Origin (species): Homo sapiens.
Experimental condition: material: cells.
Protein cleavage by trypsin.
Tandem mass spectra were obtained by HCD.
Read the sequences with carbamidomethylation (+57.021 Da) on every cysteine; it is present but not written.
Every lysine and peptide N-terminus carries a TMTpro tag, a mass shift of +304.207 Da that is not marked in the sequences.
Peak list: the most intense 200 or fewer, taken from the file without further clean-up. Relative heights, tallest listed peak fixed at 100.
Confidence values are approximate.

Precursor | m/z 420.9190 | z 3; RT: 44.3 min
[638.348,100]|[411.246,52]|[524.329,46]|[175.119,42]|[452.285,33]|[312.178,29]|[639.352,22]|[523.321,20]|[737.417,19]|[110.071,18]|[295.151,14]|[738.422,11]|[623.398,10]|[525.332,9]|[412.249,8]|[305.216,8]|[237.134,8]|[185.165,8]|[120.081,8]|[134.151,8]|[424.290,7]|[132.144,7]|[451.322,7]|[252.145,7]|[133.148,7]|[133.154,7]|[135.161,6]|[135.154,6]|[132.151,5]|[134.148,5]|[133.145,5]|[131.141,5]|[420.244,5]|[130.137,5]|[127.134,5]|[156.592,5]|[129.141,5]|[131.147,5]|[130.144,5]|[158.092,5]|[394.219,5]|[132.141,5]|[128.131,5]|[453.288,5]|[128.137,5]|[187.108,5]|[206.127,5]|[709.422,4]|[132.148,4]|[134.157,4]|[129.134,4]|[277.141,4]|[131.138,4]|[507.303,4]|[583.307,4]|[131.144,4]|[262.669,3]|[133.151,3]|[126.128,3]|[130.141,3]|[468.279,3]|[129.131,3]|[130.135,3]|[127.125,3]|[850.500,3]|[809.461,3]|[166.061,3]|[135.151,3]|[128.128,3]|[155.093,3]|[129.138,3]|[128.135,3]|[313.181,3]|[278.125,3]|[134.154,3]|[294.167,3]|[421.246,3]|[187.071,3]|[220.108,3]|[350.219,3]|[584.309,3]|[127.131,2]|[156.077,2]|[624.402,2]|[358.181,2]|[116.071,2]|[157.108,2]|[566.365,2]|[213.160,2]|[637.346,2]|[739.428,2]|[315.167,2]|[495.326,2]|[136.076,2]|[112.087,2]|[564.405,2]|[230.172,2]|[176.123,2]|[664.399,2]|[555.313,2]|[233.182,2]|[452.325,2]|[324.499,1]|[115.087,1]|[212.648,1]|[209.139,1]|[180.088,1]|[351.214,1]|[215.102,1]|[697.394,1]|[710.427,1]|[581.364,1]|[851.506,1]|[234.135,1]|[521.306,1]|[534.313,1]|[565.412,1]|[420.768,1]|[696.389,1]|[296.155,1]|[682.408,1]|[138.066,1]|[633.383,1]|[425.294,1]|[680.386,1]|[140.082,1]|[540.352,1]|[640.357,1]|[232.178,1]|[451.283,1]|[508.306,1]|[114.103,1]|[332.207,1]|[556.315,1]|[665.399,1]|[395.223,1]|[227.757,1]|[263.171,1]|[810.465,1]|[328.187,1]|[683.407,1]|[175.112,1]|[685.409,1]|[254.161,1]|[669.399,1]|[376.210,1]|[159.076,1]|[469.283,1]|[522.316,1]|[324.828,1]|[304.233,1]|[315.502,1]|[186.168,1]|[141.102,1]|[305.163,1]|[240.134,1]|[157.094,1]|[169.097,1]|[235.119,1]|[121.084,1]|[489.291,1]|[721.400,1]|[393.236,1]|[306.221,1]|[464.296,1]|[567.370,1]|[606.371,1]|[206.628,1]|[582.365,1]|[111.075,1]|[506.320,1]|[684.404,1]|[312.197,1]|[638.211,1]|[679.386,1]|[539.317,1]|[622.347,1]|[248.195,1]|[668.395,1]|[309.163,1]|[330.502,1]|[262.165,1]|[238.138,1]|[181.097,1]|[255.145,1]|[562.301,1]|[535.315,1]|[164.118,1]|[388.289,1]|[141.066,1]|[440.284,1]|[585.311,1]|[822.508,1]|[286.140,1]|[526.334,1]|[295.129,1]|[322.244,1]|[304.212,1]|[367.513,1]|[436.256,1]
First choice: FADVLVHR
Confidence: very high
Formula: C52[13C]7H94N14[15N]2O14 | Calculated monoisotopic mass: 1259.7311 Da | Intensity explained: 85% | Cleavages seen: 7 of 7 | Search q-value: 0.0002
Annotation:
110.071 → H immonium
111.075 → H immonium M+1
112.087 → R-17 immonium
120.081 → F immonium
121.084 → F immonium M+1
126.128 → tag reporter
127.125 → tag reporter
127.131 → tag reporter
127.134 → tag reporter
128.128 → tag reporter
128.131 → tag reporter
128.135 → tag reporter
128.137 → tag reporter
129.131 → tag reporter
129.134 → tag reporter
129.138 → tag reporter
129.141 → tag reporter
130.135 → tag reporter
130.137 → tag reporter
130.141 → tag reporter
130.144 → tag reporter
131.138 → tag reporter
131.141 → tag reporter
131.144 → tag reporter
131.147 → tag reporter
132.141 → tag reporter
132.144 → tag reporter
132.148 → tag reporter
132.151 → tag reporter
133.145 → tag reporter
133.148 → tag reporter
133.151 → tag reporter
133.154 → tag reporter
134.148 → tag reporter
134.151 → tag reporter
134.154 → tag reporter
134.157 → tag reporter
135.151 → tag reporter
135.154 → tag reporter
135.161 → tag reporter
156.592 → y2^2
157.094 → y2^2 M+1
157.108 → y1-18
158.092 → y1-17
159.076 → internal AD-28
175.119 → y1
176.123 → y1 M+1
185.165 → internal VL-28
186.168 → internal VL-28 M+1
187.071 → internal AD
187.108 → internal DV-28
206.127 → y3^2
206.628 → y3^2 M+1
209.139 → internal VH-28
213.160 → internal VL
215.102 → internal DV
237.134 → internal VH
238.138 → internal VH M+1
262.669 → y4^2
263.171 → y4^2 M+1
286.140 → internal ADV
294.167 → y2-18
295.151 → y2-17
296.155 → y2-17 M+1
305.216 → cleaved tag
306.221 → cleaved tag M+1
312.178 → y2
313.181 → y2 M+1
328.187 → internal DVL
350.219 → internal LVH
393.236 → y3-18
394.219 → y3-17
395.223 → y3-17 M+1
411.246 → y3
412.249 → y3 M+1
424.290 → a1
425.294 → a1 M+1
452.285 → b1
453.288 → b1 M+1
495.326 → a2
506.320 → y4-18
507.303 → y4-17
508.306 → y4-17 M+1
523.321 → b2
524.329 → y4
525.332 → y4 M+1
526.334 → y4 M+2
606.371 → y5-17
623.398 → y5
624.402 → y5 M+1
638.348 → b3
639.352 → b3 M+1
640.357 → b3 M+2
709.422 → a4
710.427 → a4 M+1
721.400 → y6-17
737.417 → b4
738.422 → b4 M+1
739.428 → b4 M+2
809.461 → y7
810.465 → y7 M+1
822.508 → a5
850.500 → b5
851.506 → b5 M+1